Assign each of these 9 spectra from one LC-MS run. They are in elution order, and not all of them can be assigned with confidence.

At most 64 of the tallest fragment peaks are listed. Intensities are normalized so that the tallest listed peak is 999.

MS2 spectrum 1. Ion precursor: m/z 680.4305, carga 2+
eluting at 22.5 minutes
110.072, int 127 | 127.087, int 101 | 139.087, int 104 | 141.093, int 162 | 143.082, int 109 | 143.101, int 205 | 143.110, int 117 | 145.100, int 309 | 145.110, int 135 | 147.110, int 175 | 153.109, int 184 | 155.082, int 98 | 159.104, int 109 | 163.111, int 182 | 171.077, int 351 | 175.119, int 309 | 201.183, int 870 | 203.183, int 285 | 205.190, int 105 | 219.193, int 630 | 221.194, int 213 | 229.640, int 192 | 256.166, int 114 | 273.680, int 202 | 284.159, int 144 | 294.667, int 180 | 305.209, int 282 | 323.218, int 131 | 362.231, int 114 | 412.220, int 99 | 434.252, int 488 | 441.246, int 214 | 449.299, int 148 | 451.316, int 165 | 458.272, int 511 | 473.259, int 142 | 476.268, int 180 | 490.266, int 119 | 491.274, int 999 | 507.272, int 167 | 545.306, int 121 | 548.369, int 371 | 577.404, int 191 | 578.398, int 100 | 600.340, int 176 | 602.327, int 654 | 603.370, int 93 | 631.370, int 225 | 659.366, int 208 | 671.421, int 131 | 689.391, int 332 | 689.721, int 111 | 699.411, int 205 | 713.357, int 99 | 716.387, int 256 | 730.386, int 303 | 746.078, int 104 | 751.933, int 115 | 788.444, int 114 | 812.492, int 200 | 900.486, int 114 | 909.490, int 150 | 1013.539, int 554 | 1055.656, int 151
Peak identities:
451.316,y1
548.369,y2
449.299,y5++
362.231,b1
600.340,b3
699.411,b4
812.492,b5
671.421,precursor-H2O++
110.072,H immonium
Peptide: [iTRAQ8plex]-GTHVLPK[iTRAQ8plex], probability 90%
Modified residues: an iTRAQ 8-plex tag on the N-terminus and an iTRAQ 8-plex tag on K7; Precursor error: -2.3 ppm; Neutral mass: 1358.846 Da

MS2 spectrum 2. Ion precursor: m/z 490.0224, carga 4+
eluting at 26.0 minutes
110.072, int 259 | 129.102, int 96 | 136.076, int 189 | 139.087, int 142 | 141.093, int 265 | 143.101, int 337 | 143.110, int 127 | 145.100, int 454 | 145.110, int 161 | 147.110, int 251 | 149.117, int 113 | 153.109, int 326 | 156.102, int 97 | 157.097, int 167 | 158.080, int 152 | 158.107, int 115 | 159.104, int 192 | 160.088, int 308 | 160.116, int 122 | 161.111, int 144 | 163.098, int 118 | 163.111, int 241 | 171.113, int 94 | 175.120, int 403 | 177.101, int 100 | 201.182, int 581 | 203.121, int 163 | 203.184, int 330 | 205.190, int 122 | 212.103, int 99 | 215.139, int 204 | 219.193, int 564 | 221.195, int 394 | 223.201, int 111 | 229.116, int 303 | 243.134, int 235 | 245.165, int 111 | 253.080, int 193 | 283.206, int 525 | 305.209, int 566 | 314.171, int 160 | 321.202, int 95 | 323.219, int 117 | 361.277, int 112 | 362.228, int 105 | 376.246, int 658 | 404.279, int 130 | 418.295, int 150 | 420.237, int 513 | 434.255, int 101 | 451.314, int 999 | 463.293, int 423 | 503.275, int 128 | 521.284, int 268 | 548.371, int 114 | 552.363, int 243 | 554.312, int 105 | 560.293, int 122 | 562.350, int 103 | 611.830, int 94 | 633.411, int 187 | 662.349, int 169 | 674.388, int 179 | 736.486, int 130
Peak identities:
175.120,y1
560.293,y4
554.312,y6++
611.830,y7++
662.349,y8++
420.237,b1
521.284,b2
503.275,b2-H2O
110.072,H immonium
305.209,tag ion
Peptide: [iTRAQ8plex]-DTLTDK[iTRAQ8plex]DTFHR, probability 90%
Modified residues: an iTRAQ 8-plex tag on the N-terminus and an iTRAQ 8-plex tag on K6; Precursor error: +4.0 ppm; Neutral mass: 1956.060 Da

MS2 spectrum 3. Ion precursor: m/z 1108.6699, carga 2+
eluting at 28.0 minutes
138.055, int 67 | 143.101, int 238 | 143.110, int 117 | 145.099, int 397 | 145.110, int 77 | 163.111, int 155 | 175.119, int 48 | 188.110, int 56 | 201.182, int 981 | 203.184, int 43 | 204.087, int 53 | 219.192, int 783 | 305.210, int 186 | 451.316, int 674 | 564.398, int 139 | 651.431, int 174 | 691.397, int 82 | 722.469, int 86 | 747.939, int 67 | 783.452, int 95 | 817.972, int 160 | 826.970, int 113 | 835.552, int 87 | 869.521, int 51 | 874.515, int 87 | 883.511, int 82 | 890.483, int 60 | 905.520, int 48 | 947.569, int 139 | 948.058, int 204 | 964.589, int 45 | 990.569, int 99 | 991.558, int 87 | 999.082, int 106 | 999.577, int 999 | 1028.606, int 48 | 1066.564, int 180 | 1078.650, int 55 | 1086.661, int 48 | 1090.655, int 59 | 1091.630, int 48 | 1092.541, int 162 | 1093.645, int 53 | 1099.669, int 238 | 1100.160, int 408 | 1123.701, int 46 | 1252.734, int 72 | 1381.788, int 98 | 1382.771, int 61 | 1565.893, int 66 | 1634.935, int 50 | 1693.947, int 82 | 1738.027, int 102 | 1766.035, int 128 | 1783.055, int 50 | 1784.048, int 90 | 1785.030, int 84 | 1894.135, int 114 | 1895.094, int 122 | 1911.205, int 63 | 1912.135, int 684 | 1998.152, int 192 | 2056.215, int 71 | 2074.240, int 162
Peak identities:
451.316,y1
564.398,y2
651.431,y3
722.469,y4
835.552,y5
964.589,y6
1093.645,y7
1123.701,b4
1252.734,b5
1381.788,b6
691.397,b6++
747.939,b7++
1565.893,b8
783.452,b8++
826.970,b9++
1766.035,b10
883.511,b10++
947.569,y6-NH3
1634.935,b9-H2O
817.972,b9-H2O++
874.515,b10-H2O++
1738.027,a10
1099.669,precursor-H2O++
1100.160,precursor-NH3++
305.210,tag ion
Peptide: [iTRAQ8plex]-TK[iTRAQ8plex]REEELASLK[iTRAQ8plex], probability 99%
Modified residues: an iTRAQ 8-plex tag on the N-terminus, an iTRAQ 8-plex tag on K2 and an iTRAQ 8-plex tag on K11; Precursor error: -2.3 ppm; Neutral mass: 2215.325 Da

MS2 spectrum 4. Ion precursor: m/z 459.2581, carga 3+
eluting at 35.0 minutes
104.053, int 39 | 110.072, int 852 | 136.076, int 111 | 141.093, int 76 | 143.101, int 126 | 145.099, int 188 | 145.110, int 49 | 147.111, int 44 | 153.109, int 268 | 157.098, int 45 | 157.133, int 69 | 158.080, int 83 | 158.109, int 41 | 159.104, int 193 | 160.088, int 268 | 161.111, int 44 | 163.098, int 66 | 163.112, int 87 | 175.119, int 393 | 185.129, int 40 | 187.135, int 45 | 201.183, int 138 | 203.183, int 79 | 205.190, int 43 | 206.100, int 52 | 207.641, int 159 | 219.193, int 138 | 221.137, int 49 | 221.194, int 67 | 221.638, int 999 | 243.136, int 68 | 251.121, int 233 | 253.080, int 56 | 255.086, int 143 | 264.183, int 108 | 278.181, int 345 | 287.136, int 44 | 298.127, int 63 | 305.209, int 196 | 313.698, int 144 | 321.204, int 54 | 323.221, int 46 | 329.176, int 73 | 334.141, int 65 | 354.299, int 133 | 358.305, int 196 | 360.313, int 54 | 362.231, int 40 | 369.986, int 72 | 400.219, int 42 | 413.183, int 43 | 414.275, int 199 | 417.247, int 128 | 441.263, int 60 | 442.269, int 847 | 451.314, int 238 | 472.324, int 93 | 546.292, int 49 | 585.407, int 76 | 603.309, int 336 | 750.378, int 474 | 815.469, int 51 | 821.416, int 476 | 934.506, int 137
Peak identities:
175.119,y1
417.247,y3
546.292,y4
603.309,y5
750.378,y6
821.416,y7
934.506,y8
442.269,b1
221.638,b1++
278.181,b2++
313.698,b3++
287.136,y2-NH3
400.219,y3-NH3
414.275,a1
157.133,internal LA-CO
185.129,internal LA
243.136,internal EL
334.141,internal FGE
110.072,H immonium
Peptide: [iTRAQ8plex]-HLAFGELER, probability 99%
Modified residues: an iTRAQ 8-plex tag on the N-terminus; Precursor error: -2.7 ppm; Neutral mass: 1374.752 Da

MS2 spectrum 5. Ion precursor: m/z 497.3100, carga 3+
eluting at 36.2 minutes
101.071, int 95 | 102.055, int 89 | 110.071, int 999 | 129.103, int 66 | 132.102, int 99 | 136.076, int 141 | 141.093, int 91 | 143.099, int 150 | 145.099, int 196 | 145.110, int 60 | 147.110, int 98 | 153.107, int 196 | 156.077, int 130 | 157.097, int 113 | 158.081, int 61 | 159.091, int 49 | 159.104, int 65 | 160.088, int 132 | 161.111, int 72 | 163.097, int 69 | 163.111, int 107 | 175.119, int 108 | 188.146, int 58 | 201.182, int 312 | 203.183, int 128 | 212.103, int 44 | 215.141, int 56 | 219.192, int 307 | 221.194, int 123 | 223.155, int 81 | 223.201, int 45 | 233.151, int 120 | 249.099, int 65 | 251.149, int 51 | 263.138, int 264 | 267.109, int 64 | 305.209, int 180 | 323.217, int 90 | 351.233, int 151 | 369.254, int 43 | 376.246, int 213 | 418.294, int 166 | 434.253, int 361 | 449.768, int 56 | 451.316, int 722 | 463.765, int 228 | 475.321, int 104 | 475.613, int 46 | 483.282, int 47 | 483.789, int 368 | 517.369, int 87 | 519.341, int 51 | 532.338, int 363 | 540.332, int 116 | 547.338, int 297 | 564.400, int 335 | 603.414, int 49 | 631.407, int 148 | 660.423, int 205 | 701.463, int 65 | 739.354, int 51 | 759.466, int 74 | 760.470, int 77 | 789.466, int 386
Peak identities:
451.316,y1
564.400,y2
701.463,y3
351.233,y3++
434.253,b1
547.338,b2
660.423,b3
789.466,b4
463.765,b5++
519.341,a2
102.055,E immonium
110.071,H immonium
Peptide: [iTRAQ8plex]-EILEHLK[iTRAQ8plex], probability 75% / [iTRAQ8plex]-EILEHIK[iTRAQ8plex], probability 25%
Neutral mass: 1488.908 Da

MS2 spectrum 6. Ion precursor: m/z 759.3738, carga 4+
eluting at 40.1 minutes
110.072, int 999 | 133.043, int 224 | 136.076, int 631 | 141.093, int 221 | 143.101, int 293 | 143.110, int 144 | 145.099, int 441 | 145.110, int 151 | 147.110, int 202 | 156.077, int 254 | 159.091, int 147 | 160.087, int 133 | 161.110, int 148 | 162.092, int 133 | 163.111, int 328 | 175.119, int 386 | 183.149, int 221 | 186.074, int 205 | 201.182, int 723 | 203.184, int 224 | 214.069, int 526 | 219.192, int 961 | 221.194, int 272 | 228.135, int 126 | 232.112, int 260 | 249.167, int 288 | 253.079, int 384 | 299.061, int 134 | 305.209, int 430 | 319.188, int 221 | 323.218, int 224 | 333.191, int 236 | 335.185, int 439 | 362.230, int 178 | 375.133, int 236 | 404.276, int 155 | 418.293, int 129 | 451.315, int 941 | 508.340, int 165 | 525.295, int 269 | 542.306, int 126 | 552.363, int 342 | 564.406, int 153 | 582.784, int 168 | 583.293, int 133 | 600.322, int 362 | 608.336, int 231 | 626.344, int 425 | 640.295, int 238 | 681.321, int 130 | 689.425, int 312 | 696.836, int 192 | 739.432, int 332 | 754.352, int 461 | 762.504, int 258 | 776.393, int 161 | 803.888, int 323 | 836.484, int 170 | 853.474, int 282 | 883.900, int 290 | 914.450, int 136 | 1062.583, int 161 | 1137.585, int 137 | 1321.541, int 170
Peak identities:
451.315,y1
552.363,y2
689.425,y3
582.784,y7++
640.295,y8++
696.836,y9++
754.352,y10++
803.888,y11++
883.900,y12++
362.230,b1
525.295,b2
626.344,b3
739.432,b4
853.474,b5
608.336,b3-H2O
1137.585,b9-H2O
375.133,internal C[Carbamidomethyl]VD
110.072,H immonium
133.043,C(cam) immonium
136.076,Y immonium
Peptide: [iTRAQ8plex]-GYTLNSGGTLC[Carbamidomethyl]VDIDEC[Carbamidomethyl]ADHTK[iTRAQ8plex], probability 99%
Modified residues: an iTRAQ 8-plex tag on the N-terminus, carbamidomethylation on C11, carbamidomethylation on C17 and an iTRAQ 8-plex tag on K22; Precursor error: +0.9 ppm; Neutral mass: 3033.466 Da

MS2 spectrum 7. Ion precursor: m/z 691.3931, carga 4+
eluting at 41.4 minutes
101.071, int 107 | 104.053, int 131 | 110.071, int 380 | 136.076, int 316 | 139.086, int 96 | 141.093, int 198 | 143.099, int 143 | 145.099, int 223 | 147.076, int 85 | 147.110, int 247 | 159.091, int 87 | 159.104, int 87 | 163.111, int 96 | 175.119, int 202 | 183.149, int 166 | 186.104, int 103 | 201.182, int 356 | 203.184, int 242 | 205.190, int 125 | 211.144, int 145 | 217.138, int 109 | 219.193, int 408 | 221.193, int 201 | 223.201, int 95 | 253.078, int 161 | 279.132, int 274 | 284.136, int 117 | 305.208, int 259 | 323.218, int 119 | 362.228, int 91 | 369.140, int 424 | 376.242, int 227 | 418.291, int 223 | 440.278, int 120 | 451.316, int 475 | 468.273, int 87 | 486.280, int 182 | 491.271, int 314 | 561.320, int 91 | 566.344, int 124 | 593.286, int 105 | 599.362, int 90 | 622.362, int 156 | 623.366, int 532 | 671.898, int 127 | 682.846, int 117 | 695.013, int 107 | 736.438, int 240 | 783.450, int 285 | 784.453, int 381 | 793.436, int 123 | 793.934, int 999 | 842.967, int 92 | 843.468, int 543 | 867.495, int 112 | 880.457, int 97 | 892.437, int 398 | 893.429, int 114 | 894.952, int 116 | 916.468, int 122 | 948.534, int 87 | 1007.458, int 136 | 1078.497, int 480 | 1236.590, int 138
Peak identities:
451.316,y1
566.344,y2
623.366,y3
736.438,y4
867.495,y5
622.362,b5++
671.898,b6++
793.934,b8++
843.468,b9++
948.534,b11++
101.071,Q immonium
104.053,M immonium
136.076,Y immonium
Peptide: [iTRAQ8plex]-K[iTRAQ8plex]YQSQVEDVPIMIGDK[iTRAQ8plex], probability 98%
Modified residues: an iTRAQ 8-plex tag on the N-terminus, an iTRAQ 8-plex tag on K1 and an iTRAQ 8-plex tag on K16; Precursor error: -0.7 ppm; Neutral mass: 2761.543 Da

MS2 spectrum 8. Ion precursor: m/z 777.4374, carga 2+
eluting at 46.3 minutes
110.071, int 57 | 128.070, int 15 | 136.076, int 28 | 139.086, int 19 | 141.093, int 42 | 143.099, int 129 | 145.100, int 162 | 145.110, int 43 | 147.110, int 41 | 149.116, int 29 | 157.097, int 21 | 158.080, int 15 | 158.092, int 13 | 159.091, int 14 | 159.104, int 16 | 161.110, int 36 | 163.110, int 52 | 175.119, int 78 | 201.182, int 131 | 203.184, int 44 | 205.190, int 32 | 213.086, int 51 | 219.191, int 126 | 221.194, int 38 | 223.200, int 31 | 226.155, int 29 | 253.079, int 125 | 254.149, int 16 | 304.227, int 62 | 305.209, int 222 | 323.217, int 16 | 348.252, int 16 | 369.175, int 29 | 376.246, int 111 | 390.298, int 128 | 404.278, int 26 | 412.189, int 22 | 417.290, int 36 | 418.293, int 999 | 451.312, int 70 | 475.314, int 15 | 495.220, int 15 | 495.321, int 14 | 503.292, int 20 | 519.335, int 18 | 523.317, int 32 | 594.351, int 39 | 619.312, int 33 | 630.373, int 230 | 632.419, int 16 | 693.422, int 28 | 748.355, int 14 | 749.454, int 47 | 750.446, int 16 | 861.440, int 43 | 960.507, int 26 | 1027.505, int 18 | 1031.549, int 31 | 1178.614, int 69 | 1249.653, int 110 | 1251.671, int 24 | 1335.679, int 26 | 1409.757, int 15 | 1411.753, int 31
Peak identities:
175.119,y1
619.312,y6
748.355,y7
861.440,y8
960.507,y9
1031.549,y10
1178.614,y11
376.246,b1
523.317,b2
594.351,b3
693.422,b4
1251.671,b10
158.092,y1-NH3
348.252,a1
495.321,a2
305.209,tag ion
Peptide: [iTRAQ8plex]-AFAVLESSAAQR, probability 90%
Modified residues: an iTRAQ 8-plex tag on the N-terminus; Precursor error: +5.6 ppm; Neutral mass: 1552.860 Da

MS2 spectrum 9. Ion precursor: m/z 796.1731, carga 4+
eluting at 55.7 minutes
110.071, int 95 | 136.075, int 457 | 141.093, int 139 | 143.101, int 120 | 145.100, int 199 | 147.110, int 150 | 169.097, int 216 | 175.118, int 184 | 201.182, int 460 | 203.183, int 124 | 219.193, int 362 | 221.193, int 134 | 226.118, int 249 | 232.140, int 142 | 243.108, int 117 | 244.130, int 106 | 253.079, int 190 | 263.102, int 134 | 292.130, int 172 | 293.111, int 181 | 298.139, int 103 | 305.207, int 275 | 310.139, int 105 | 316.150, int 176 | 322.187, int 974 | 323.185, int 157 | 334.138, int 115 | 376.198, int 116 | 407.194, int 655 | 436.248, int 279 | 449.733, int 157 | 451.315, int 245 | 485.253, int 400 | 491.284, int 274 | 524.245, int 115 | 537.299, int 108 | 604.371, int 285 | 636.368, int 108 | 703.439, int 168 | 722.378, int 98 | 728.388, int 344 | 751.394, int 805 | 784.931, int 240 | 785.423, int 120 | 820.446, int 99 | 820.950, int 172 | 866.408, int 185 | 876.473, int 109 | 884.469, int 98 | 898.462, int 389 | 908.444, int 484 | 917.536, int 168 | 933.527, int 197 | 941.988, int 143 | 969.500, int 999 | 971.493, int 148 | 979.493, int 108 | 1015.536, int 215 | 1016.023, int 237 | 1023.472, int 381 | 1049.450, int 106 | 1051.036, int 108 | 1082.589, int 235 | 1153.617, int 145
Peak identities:
175.118,y1
322.187,y2
524.245,y4
722.378,y6
908.444,y8
436.248,b1
537.299,b2
636.368,b3
751.394,b4
898.462,b5
969.500,b6
1082.589,b7
1153.617,b8
298.139,internal TVD-H2O
316.150,internal TVD
334.138,internal DFA
604.371,internal K[iTRAQ8plex]NG
Peptide: [iTRAQ8plex]-MTVDFALAFDQAIK[iTRAQ8plex]NGEVVSDFR, probability 99%
Modified residues: an iTRAQ 8-plex tag on the N-terminus and an iTRAQ 8-plex tag on K14; Precursor error: -3.3 ppm; Neutral mass: 3180.663 Da

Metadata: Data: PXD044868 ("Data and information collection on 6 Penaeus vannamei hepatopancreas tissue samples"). The sample was prepared from Penaeus vannamei. Recorded for this sample: material: hepatopancreas; treatment: white spot syndrome virus infection; time: 12 h post infection. Digestion of the proteins employed trypsin. Instrument of acquisition: Q Exactive HF.